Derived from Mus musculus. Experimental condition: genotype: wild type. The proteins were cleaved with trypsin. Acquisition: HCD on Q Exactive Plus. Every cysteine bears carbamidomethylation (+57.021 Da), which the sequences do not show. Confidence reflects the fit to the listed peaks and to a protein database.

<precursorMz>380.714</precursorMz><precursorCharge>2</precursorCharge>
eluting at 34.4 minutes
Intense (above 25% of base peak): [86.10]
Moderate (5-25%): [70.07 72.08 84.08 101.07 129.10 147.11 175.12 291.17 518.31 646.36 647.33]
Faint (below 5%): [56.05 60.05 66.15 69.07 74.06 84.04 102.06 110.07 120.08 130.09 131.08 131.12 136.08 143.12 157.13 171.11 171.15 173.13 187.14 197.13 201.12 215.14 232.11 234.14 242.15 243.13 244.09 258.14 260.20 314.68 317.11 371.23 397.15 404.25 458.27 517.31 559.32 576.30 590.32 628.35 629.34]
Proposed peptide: LGGELGSK (0.99)
Calculated mass: 759.4127 Da
Explained intensity: 62%
Backbone bonds with an ion: 6 of 7
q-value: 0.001
Measured neutral mass: 759.413 Da
Peptide ends: one end was not made by the enzyme
Stretches of unproven order: G3-E4
Fragment annotation: 60.05 Imm-S; 84.04 Imm-E-H2O; 84.08 Imm-K-NH3; 86.10 Imm-L/I; 102.06 Imm-E; 129.10 y1-H2O; 130.09 y1-NH3; 143.12 a2; 147.11 y1; 171.11 b2; 215.14 internal EL-CO; 234.14 y2; 243.13 internal EL; 244.09 internal GGE; 258.14 y5-H2O 2+; 291.17 y3; 404.25 y4; 590.32 y6; 647.33 y7